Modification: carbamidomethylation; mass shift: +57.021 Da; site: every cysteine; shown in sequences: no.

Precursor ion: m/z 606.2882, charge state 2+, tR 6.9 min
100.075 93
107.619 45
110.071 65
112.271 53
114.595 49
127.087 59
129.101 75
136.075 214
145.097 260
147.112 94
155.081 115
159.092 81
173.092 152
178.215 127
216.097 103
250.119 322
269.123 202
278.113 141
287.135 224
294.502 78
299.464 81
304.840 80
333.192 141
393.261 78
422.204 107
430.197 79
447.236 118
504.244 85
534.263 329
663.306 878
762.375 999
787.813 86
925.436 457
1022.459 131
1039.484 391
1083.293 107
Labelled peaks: [(129.10, "y1-H2O"), (136.08, "imm. Y"), (145.10, "a2"), (147.11, "y1"), (155.08, "b2-H2O"), (159.09, "imm. W"), (173.09, "b2"), (216.10, "int TN"), (250.12, "int NY-CO"), (269.12, "b3-H2O"), (278.11, "int NY"), (287.14, "b3"), (333.19, "y2"), (447.24, "y3"), (534.26, "y4"), (663.31, "y5"), (762.38, "y6"), (925.44, "y7"), (1022.46, "y8-NH3"), (1039.48, "y8")]
Sequence: ATNYVESNWK (prob. 0.99)
Chemical formula: C54H78N14O18; Cleavages seen: 8 of 9; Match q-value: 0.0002; Neutral mass: 1210.562 Da; Order not fixed by the main ion series: A1-T2

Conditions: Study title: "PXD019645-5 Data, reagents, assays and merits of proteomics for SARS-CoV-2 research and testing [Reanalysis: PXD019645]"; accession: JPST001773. The proteins were cleaved with trypsin. The peptides were measured on Orbitrap Fusion Lumos.